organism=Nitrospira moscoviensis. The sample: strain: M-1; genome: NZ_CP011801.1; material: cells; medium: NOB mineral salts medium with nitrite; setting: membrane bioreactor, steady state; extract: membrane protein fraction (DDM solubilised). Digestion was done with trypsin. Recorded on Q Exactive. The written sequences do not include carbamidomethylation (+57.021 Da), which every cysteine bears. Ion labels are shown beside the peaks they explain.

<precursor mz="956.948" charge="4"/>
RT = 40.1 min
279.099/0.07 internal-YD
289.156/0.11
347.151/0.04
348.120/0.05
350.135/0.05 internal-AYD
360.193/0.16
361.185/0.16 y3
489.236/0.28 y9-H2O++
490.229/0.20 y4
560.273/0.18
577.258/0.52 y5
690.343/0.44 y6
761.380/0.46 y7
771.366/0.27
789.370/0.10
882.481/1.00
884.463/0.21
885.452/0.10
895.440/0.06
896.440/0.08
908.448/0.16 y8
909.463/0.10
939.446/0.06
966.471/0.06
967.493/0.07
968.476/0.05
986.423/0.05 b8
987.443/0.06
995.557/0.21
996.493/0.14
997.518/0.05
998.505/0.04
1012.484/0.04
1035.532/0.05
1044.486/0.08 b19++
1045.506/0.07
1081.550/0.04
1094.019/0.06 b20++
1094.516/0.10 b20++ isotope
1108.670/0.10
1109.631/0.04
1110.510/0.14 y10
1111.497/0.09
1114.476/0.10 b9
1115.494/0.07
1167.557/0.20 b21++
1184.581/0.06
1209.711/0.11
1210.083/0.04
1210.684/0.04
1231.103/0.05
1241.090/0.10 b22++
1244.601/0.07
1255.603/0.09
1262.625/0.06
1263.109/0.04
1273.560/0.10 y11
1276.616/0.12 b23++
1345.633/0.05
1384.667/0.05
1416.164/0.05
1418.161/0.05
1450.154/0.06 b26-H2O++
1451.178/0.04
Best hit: [Gln->pyro-Glu]-QM[Oxidation]EEIRAEQMASATAGLRDVFFAYDSFAISEEGR (good)
Modified residues: cyclisation to pyroglutamate on the N-terminus and oxidation on M2 | Matched intensity: 43% | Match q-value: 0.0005 | Organism: Nitrospira moscoviensis | Order not shown by the fragments: Q1-E8, M10-D19, D25-S26, E32-R34